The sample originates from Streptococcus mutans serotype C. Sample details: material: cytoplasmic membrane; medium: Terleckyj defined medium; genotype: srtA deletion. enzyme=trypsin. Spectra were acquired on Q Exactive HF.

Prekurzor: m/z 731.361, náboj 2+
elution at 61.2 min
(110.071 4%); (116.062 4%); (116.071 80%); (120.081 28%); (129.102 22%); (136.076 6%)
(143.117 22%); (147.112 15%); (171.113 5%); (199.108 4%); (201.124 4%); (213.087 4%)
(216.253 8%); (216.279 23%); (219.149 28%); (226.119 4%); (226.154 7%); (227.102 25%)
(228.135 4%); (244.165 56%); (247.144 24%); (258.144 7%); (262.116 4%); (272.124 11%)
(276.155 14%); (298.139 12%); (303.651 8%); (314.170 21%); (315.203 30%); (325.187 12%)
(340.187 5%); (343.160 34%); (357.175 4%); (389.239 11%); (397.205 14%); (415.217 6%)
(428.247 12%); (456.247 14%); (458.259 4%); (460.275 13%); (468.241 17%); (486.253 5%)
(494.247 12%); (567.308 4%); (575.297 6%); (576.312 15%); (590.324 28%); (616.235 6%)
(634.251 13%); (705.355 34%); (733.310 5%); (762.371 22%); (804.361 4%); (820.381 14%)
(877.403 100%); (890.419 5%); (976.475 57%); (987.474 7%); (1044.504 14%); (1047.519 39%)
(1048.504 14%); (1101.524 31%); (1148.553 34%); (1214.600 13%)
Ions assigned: 147.112 y1; 244.165 y2; 315.203 y3; 576.312 y6; 705.355 y7; 820.381 y8; 877.403 y9; 976.475 y10; 1047.519 y11; 1148.553 y12; 171.113 b2; 314.170 b3; 415.217 b4; 486.253 b5; 129.102 y1-H2O; 226.154 y2-H2O; 397.205 b4-H2O; 468.241 b5-H2O; 567.308 b6-H2O; 143.117 a2; 458.259 a5; 228.135 int. AVG; 262.116 int. GGF; 272.124 int. VGD; 343.160 int. AVGD; 120.081 immonium F
Suggested sequence: GLE[Methyl]TAVGDEGGFAPK, probable, 90%
Elemental formula: C64H100N16O23 | Share of listed intensity explained: 54% | Bonds covered: 11 of 14 | Protein: Enolase (eno, Q8DTS9) | Residues: 197-211 | Protein's organism: Streptococcus mutans | Residues whose order the peaks leave open: G1-L2, G10-F12